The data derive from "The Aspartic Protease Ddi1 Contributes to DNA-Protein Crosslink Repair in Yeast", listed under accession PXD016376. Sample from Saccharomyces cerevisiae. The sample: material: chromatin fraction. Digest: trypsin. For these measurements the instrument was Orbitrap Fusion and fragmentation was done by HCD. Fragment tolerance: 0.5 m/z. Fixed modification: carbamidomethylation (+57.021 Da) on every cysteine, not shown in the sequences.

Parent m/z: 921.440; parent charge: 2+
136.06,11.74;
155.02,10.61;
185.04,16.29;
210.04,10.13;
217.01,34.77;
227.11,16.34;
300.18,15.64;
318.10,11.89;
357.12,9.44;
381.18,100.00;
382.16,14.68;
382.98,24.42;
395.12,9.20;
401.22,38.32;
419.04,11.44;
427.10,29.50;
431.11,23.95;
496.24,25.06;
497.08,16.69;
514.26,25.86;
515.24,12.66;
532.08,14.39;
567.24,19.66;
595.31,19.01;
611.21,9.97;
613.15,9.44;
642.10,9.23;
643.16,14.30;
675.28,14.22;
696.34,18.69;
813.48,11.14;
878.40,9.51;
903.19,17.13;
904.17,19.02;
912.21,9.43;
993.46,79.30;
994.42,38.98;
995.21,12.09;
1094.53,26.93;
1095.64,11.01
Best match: SETTLDTTPEAESVPEK[Label:13C(6)15N(2)]
Conf.: 99%
PTMs: a heavy SILAC label on K17 | Formula: C70[13C]6H124N16[15N]2O34 | Explained intensity: 60% | Organism: Saccharomyces cerevisiae | Precursor neutral mass: 1840.865 Da
Explained peaks: 155.02: y1, 217.01: b2, 300.18: b3-H2O, 318.10: b3, 381.18: y3, 382.16: y3 isotope, 401.22: b4-H2O, 419.04: b4, 514.26: b5-H2O, 532.08: b5, 567.24: y5, 696.34: y6, 813.48: y15 2+, 878.40: y8-H2O or y16 2+, 912.21: p-H2O 2+, 993.46: y9, 994.42: y9 isotope, 1094.53: y10, 1095.64: y10 isotope